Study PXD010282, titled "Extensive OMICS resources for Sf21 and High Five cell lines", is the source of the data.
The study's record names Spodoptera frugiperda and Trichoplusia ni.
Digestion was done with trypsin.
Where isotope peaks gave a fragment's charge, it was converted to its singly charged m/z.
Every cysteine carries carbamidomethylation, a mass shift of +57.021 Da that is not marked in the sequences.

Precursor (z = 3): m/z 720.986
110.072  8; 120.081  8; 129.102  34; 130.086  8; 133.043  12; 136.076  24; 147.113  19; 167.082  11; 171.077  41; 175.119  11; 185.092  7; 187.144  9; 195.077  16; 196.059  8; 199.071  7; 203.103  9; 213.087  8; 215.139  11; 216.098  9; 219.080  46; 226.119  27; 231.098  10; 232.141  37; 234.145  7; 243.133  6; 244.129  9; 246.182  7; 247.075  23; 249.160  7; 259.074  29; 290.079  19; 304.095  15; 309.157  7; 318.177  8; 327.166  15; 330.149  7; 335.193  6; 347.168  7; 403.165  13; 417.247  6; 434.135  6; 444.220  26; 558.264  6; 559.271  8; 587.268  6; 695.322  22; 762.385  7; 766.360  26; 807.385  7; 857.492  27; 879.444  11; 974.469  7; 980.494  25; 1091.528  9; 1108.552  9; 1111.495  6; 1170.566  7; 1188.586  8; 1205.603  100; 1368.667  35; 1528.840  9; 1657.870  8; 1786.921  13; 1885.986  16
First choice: DMGSCEIYPQTIAHNPN(deam)GR 0.99
Chemical formula: C89H137N27O32S2 | Calculated mass: 2159.9364 Da | Bond coverage: 14 of 18 | Neutral mass: 2159.936 Da | Order not shown by the fragments: D1-M2, S4-I7
Assignments:
mz,ion
110.072,imm H
133.043,imm C(cam)
136.076,imm Y
175.119,y1
185.092,PN(deam)-CO internal
187.144,TI-CO internal
213.087,PN(deam) internal
215.139,TI internal
219.080,a2
226.119,PQ internal
232.141,y2
243.133,EI internal
247.075,b2
290.079,CE internal
304.095,b3
309.157,PQT-H2O internal
327.166,PQT internal
347.168,y3
403.165,CEI internal
434.135,GSCE internal
444.220,y4
558.264,y5
695.322,y6
766.360,y7
879.444,y8
980.494,y9
1091.528,y10-NH3
1108.552,y10
1188.586,y11-NH3
1205.603,y11
1368.667,y12